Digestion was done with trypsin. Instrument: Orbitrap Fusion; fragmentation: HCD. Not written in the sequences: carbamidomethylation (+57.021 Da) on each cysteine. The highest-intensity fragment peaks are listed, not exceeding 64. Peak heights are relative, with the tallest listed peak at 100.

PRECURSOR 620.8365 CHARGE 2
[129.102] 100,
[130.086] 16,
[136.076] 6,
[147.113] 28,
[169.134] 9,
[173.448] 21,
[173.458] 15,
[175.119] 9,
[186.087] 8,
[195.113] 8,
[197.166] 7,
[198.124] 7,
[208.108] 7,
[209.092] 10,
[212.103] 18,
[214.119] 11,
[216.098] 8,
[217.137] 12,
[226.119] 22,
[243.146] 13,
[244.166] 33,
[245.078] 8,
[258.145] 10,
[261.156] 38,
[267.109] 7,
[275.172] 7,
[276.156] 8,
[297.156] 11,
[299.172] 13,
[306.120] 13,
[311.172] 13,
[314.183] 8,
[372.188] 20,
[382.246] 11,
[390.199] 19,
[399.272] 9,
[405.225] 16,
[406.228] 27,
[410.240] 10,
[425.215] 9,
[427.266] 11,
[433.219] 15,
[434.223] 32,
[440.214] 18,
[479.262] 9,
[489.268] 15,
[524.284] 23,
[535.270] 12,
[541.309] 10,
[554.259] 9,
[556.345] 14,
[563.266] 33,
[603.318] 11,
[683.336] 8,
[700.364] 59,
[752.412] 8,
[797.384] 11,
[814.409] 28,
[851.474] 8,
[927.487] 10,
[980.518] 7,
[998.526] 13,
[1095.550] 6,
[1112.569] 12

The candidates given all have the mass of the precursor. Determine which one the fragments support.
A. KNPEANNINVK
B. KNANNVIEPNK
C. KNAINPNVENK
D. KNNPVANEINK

Option C, KNAINPNVENK.

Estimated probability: 99%
What each peak is: 147.11 y1, 261.16 y2, 390.20 y3, 489.27 y4, 700.36 y6, 814.41 y7, 927.49 y8, 998.53 y9, 1112.57 y10, 243.15 b2, 314.18 b3, 427.27 b4, 541.31 b5, 752.41 b7, 851.47 b8, 980.52 b9, 129.10 y1-H2O, 130.09 y1-NH3, 372.19 y3-H2O, 683.34 y6-NH3, 797.38 y7-NH3, 1095.55 y10-NH3, 226.12 b2-NH3, 297.16 b3-NH3, 410.24 b4-NH3, 524.28 b5-NH3, 311.17 b6-NH3++, 399.27 a4, 186.09 internal NA, 212.10 internal NP, 214.12 internal NV, 299.17 internal NAI, 425.22 internal NPNV, 440.21 internal PNVE, 554.26 internal PNVEN